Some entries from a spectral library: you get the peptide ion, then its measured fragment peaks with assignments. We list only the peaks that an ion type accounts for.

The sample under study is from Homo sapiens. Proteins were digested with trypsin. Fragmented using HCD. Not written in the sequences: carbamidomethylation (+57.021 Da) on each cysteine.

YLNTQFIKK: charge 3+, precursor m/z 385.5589
mass=101.072;height=5 (Imm-Q)
mass=120.081;height=19 (Imm-F)
mass=129.103;height=26 (y_1-H2O)
mass=130.087;height=7 (y_1-NH3)
mass=136.076;height=100 (Imm-Y)
mass=147.113;height=11 (y_1)
mass=188.103;height=4 (NT-CO internal)
mass=198.088;height=1 (NT-H2O internal)
mass=200.139;height=1 (LN-CO internal)
mass=216.098;height=5 (NT internal)
mass=228.135;height=4 (LN internal)
mass=230.114;height=3 (TQ internal)
mass=242.188;height=3 (IK internal)
mass=249.160;height=26 (a_2)
mass=257.197;height=3 (y_2-H2O)
mass=261.160;height=1 (FI internal)
mass=275.209;height=12 (y_2)
mass=277.156;height=4 (b_2)
mass=377.181;height=1 (TQF internal)
mass=382.739;height=3 (y_6^2+)
mass=388.290;height=5 (y_3)
mass=430.754;height=3 (y_7-H2O^2+)
mass=431.251;height=4 (y_7-NH3^2+)
mass=439.759;height=7 (y_7^2+)
mass=487.298;height=1 (y_8-H2O^2+)
mass=496.299;height=5 (y_8^2+)
mass=535.361;height=10 (y_4)
mass=646.396;height=4 (y_5-NH3)
mass=663.420;height=5 (y_5)
mass=764.468;height=10 (y_6)
mass=861.484;height=2 (y_7-NH3)
mass=878.509;height=4 (y_7)
Probability correct: 0.99

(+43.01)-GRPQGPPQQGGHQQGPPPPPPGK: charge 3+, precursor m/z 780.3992
mass=110.071;height=9 (Imm-H)
mass=270.143;height=8 (b_5^2+)
mass=301.186;height=30 (y_3)
mass=380.229;height=11 (y_4-H2O)
mass=398.240;height=100 (y_4)
mass=495.294;height=44 (y_5)
mass=592.344;height=36 (y_6)
mass=620.800;height=17 (b_12^2+)
mass=689.400;height=18 (y_7)
mass=768.361;height=20 (b_15-H2O^2+)
mass=774.395;height=40 (prec-H2O^3+)
mass=786.457;height=16 (y_8)
mass=843.479;height=12 (y_9)
mass=852.446;height=9 (y_17^2+)
mass=922.945;height=19 (b_18^2+)
mass=971.544;height=14 (y_10)
mass=1099.588;height=8 (y_11)
mass=1120.080;height=14 (y_22^2+)
Probability correct: 0.99